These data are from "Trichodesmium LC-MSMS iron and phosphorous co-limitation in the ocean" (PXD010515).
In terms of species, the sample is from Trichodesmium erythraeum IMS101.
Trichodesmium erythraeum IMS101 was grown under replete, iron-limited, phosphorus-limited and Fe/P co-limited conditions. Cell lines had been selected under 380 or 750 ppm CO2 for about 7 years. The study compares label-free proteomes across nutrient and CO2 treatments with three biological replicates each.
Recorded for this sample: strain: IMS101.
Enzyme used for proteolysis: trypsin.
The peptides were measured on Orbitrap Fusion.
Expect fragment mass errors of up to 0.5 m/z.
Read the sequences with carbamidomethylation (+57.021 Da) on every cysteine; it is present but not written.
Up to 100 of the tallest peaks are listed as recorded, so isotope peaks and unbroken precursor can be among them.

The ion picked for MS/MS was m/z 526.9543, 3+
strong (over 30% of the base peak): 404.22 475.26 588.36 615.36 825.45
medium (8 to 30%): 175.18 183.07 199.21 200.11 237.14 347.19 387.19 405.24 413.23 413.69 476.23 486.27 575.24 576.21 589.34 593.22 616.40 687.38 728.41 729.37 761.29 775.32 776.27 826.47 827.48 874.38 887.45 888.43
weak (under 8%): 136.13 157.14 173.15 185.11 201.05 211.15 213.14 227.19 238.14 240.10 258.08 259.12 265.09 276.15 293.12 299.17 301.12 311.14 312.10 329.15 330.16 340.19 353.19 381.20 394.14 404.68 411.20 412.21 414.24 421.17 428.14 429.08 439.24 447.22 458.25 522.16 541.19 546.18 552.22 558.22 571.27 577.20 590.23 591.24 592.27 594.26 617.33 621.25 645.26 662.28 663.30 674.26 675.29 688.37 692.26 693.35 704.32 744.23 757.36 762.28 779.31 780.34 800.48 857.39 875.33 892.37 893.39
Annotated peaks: y1 +R = 175.18, y2 +T = 276.15, y3 +A = 347.19, y4 +G = 404.22, y5 +A = 475.26, y6 +L = 588.36, y7 +V = 687.38, y8 +L = 800.48, y9 +S = 887.45, b2 +TY = 265.09, b3 +E = 394.14, b4 +Q = 522.16, b5 +A = 593.22, b6 +V = 692.26, b7 +S = 779.31, b8 +L = 892.37, y1-H2O = 157.14, y3-H2O = 329.15, y4-NH3 = 387.19, b5-H2O = 575.24, b6-H2O = 674.26, b7-H2O = 761.29, b8-H2O = 874.38, a2 = 237.14, imm(Y) = 136.13, y5 M+1 = 476.23, y6 M+1 = 589.34, b5 M+1 = 594.26, y7 M+1 = 688.37, b7 M+1 = 780.34, b8 M+1 = 893.39
Putative peptide: TYEQAVSLVLAGATR (confidence 0.99)
Monoisotopic mass: 1577.8413 Da | Error: -0.2 ppm | Intensity explained: 50% | Cleavages seen: 13 of 14 | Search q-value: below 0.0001 | Taxon: Trichodesmium erythraeum